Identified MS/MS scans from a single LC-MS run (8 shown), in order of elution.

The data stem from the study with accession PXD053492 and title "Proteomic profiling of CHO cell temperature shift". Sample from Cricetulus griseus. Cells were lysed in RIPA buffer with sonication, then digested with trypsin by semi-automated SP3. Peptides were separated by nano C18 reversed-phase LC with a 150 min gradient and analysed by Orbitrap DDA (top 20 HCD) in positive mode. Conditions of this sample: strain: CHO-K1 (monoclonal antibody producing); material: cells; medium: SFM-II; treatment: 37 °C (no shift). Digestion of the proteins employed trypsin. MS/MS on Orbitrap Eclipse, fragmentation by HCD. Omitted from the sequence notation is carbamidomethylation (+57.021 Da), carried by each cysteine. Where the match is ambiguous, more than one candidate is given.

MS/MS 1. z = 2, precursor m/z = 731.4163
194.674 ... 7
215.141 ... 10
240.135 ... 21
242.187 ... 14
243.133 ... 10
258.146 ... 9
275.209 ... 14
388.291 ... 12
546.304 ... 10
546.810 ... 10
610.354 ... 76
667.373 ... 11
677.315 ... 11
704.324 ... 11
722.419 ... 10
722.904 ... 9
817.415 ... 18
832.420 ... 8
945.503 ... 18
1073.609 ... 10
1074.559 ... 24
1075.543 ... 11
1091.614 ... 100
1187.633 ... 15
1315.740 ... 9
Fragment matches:
* 215.141 = a2
* 240.135 = EK-H2O internal
* 242.187 = IK internal
* 243.133 = b2
* 258.146 = EK internal
* 275.209 = y2
* 388.291 = y3
* 546.304 = y9^2+
* 546.810 = y9^2+ isotope
* 610.354 = y10^2+
* 704.324 = PAKYED internal
* 722.419 = p-H2O^2+
* 722.904 = p-NH3^2+
* 1073.609 = y9-H2O
* 1074.559 = b9
* 1091.614 = y9
* 1187.633 = b10
* 1315.740 = b11
Peptide candidates:
- LEKPAKYEDIKK, probability 90%

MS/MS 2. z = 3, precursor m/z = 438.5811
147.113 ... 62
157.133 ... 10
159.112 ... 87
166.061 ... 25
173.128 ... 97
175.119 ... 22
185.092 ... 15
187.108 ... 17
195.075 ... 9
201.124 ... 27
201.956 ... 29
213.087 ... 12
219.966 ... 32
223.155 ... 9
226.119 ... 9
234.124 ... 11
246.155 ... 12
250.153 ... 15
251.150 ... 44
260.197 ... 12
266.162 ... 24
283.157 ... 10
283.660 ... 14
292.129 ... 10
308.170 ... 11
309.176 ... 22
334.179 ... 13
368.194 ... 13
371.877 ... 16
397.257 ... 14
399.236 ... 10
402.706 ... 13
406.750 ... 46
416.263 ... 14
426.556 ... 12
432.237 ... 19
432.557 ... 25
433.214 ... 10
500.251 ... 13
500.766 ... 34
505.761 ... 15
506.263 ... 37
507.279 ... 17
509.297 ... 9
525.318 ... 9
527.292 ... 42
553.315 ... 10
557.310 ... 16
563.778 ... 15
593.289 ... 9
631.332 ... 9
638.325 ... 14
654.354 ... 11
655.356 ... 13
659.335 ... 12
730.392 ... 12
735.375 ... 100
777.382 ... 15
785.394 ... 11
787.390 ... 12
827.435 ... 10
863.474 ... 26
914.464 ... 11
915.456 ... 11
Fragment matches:
* 173.128 = a2
* 175.119 = y1
* 201.124 = b2
* 334.179 = y8^3+
* 368.194 = y6^2+
* 371.877 = y9^3+
* 432.237 = y7^2+
* 500.766 = y8^2+
* 557.310 = y9^2+
* 638.325 = y5
* 735.375 = y6
* 863.474 = y7
Peptide candidates:
- TVIHKPFTQSR, probability 99%

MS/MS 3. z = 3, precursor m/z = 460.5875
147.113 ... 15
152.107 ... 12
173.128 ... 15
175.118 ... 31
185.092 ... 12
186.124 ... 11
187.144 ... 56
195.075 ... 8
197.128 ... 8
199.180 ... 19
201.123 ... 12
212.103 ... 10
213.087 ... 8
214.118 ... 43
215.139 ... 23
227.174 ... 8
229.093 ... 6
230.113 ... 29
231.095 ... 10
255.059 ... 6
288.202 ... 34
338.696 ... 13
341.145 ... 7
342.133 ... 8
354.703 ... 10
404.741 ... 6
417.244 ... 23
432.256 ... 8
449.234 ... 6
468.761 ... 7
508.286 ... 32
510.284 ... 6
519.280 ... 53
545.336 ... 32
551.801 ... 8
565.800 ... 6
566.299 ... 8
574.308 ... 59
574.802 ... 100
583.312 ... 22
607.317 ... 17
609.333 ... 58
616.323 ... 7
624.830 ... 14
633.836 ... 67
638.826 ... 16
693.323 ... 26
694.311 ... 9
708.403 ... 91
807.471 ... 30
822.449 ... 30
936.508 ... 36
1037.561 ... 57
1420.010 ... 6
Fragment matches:
* 175.118 = y1
* 187.144 = a2
* 197.128 = b2-H2O
* 212.103 = TQ-H2O internal
* 213.087 = TE-H2O internal
* 215.139 = b2
* 230.113 = TQ internal
* 231.095 = TE internal
* 288.202 = y2
* 354.703 = y5^2+
* 417.244 = y3
* 468.761 = y7^2+
* 510.284 = y8-H2O^2+
* 519.280 = y8^2+
* 545.336 = y4
* 574.308 = y9-H2O^2+
* 574.802 = y9-NH3^2+
* 583.312 = y9^2+
* 624.830 = y10-H2O^2+
* 633.836 = y10^2+
* 708.403 = y5
* 807.471 = y6
* 936.508 = y7
* 1037.561 = y8
Peptide candidates:
- LTQTEVYKELR, probability 99%

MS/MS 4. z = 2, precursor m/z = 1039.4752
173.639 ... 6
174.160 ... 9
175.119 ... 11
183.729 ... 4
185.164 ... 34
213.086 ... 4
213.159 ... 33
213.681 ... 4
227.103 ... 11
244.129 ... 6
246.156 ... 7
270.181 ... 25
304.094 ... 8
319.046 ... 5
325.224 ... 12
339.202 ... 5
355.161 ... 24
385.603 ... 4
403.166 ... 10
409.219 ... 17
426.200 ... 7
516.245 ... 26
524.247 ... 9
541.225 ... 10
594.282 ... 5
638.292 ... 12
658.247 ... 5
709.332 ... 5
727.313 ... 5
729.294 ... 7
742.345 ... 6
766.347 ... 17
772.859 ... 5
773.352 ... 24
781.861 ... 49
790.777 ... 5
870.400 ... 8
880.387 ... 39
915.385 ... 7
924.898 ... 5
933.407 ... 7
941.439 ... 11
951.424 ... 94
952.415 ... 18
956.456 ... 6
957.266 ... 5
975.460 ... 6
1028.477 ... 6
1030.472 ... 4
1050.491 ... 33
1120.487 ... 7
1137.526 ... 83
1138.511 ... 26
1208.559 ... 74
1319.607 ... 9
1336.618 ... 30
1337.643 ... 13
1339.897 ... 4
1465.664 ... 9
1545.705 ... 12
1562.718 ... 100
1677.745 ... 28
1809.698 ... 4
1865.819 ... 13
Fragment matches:
* 175.119 = y1
* 185.164 = a2
* 213.086 = DP internal
* 213.159 = b2
* 227.103 = PE internal
* 246.156 = y2
* 270.181 = b3
* 304.094 = GMD internal
* 355.161 = PEQ internal
* 403.166 = VGMD internal
* 409.219 = y3
* 426.200 = PEQA internal
* 516.245 = b5
* 524.247 = y4
* 638.292 = y5
* 742.345 = b7
* 766.347 = y6
* 772.859 = y14-H2O^2+
* 773.352 = y14-NH3^2+
* 781.861 = y14^2+
* 870.400 = b8
* 880.387 = y7
* 924.898 = y17-NH3^2+
* 933.407 = y17^2+
* 941.439 = b9
* 951.424 = y8
* 1028.477 = b10
* 1030.472 = p-H2O^2+
* 1050.491 = y9
* 1137.526 = y10
* 1208.559 = y11
* 1319.607 = y12-NH3
* 1336.618 = y12
* 1465.664 = y13
* 1562.718 = y14
* 1677.745 = y15
* 1865.819 = y17
Peptide candidates:
- LVGMDPEQASVANQNDYAR, probability 90%

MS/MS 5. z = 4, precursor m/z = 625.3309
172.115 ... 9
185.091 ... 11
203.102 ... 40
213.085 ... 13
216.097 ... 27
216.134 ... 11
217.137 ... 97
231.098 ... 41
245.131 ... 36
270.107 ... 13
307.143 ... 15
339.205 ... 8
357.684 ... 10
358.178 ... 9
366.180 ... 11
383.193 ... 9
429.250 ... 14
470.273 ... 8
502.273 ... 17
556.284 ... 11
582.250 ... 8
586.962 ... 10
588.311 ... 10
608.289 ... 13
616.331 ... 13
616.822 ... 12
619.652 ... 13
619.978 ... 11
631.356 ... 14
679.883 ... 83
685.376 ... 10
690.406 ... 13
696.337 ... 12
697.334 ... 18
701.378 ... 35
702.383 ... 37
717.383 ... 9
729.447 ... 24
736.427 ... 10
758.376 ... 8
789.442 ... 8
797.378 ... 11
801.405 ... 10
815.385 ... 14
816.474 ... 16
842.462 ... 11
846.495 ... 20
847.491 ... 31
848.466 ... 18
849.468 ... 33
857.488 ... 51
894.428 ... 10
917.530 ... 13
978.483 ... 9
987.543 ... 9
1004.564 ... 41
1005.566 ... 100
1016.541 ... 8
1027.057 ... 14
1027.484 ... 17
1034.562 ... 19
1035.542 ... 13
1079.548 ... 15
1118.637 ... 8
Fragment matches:
* 203.102 = a2
* 213.085 = b2-H2O
* 216.097 = GSA internal
* 231.098 = b2
* 270.107 = GPD internal
* 307.143 = y2
* 339.205 = PIQ internal
* 383.193 = GPDL internal
* 429.250 = y7^2+
* 502.273 = y4-NH3
* 631.356 = y11^2+
* 679.883 = y12^2+
* 696.337 = b15^2+
* 736.427 = y13^2+
* 758.376 = b8
* 797.378 = b9-H2O
* 815.385 = b9
* 842.462 = y15^2+
* 857.488 = y7
* 894.428 = b10-H2O
* 1027.057 = y20^2+
* 1027.484 = b11
Peptide candidates:
- TESKPGSAGPDLPPGHIPIQVICK, probability 90%
Likely co-fragmented peptide: MLSAGVTETVLK, 2+, precursor 624.85. Ions: b2 245.131, y6 690.406, y8 846.495, y9 917.530, y10 1004.564

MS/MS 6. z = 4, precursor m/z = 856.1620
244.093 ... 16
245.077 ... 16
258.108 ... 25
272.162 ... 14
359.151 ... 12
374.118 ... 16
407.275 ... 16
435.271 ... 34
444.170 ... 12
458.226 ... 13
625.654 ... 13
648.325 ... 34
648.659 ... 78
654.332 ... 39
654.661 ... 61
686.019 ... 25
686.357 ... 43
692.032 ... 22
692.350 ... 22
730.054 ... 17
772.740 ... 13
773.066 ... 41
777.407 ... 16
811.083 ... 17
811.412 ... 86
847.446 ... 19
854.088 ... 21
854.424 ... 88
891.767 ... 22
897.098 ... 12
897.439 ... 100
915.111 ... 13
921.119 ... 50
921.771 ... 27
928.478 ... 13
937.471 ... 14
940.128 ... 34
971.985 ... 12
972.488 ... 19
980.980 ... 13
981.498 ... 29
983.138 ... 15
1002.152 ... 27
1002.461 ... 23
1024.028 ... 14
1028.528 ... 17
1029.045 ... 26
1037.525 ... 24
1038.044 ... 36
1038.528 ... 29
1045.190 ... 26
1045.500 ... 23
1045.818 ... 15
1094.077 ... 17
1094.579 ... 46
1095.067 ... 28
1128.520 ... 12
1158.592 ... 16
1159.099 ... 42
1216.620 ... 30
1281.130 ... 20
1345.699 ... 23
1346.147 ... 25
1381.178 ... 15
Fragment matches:
* 244.093 = GEG internal
* 258.108 = EAG internal
* 272.162 = y3-H2O
* 374.118 = EDE internal
* 407.275 = a4
* 435.271 = b4
* 458.226 = y5-H2O
* 654.332 = b17^3+
* 654.661 = b17^3+ isotope
* 692.032 = b18^3+
* 772.740 = b20^3+
* 811.083 = b21^3+
* 847.446 = b15-NH3^2+
* 854.088 = b22^3+
* 897.098 = b23^3+
* 928.478 = b16-H2O^2+
* 937.471 = b16^2+
* 971.985 = b17-H2O^2+
* 972.488 = b17-NH3^2+
* 980.980 = b17^2+
* 1028.528 = b18-H2O^2+
* 1037.525 = b18^2+
* 1094.077 = b19^2+
* 1158.592 = b20^2+
* 1159.099 = b20^2+ isotope
Peptide candidates:
- LLAHPLQRPCQTHASYSLLEDEEAGEGEATV, probability 90%

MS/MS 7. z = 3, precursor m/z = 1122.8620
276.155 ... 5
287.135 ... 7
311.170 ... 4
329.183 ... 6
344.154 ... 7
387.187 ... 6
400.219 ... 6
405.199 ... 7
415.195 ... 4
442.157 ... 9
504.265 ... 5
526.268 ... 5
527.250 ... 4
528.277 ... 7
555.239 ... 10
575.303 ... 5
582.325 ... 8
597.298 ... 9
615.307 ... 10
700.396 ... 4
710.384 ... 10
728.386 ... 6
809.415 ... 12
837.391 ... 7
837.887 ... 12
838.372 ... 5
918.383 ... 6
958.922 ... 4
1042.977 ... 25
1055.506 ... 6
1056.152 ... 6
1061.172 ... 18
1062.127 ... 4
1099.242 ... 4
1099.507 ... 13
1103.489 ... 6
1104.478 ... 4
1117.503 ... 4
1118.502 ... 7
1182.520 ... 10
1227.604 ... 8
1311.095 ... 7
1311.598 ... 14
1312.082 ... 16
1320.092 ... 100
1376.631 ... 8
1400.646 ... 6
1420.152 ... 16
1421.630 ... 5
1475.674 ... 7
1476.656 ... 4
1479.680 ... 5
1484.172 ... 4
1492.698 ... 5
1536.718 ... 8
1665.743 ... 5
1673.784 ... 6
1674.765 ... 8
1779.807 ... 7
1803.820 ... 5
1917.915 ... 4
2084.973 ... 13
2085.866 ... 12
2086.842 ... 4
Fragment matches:
* 276.155 = y2
* 287.135 = AQS internal
* 311.170 = b4-H2O
* 329.183 = b4
* 344.154 = SGAQ internal
* 387.187 = y3-H2O
* 400.219 = b5
* 405.199 = y3
* 442.157 = PNDD internal
* 504.265 = y4
* 527.250 = y9^2+
* 528.277 = b6
* 555.239 = PNDDI internal
* 575.303 = y5
* 597.298 = b7-H2O
* 615.307 = b7
* 700.396 = a8
* 710.384 = b8-H2O
* 728.386 = b8
* 809.415 = y7
* 958.922 = y17^2+
* 1042.977 = y19^2+
* 1099.507 = y20^2+
* 1182.520 = y10
* 1311.095 = y24-H2O^2+
* 1311.598 = y24-NH3^2+
* 1320.092 = y24^2+
* 1376.631 = y25^2+
* 1420.152 = y26^2+
* 1475.674 = y27-NH3^2+
* 1479.680 = y13
* 1484.172 = y27^2+
* 1536.718 = y14
* 1665.743 = y15
* 1779.807 = y16
* 2084.973 = y19
Peptide candidates:
- LASGAQSIPNDDIPAHNEGPSLEEDSFAVEEK, probability 90%

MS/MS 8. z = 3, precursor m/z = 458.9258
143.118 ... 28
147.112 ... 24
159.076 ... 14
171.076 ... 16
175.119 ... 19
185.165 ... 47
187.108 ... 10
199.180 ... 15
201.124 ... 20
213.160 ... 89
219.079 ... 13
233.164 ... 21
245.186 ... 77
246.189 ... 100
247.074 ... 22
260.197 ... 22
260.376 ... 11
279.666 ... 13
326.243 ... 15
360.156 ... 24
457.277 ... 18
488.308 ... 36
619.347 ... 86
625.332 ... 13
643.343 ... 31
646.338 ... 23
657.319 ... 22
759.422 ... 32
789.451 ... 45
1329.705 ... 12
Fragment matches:
* 147.112 = y1
* 260.197 = y2
* 360.156 = IMD internal
* 457.277 = b4
* 488.308 = y4
* 619.347 = y5
* 625.332 = b6-H2O
* 643.343 = b6
* 789.451 = y7
Peptide candidates:
- TKNLEGIMDILK, probability 99%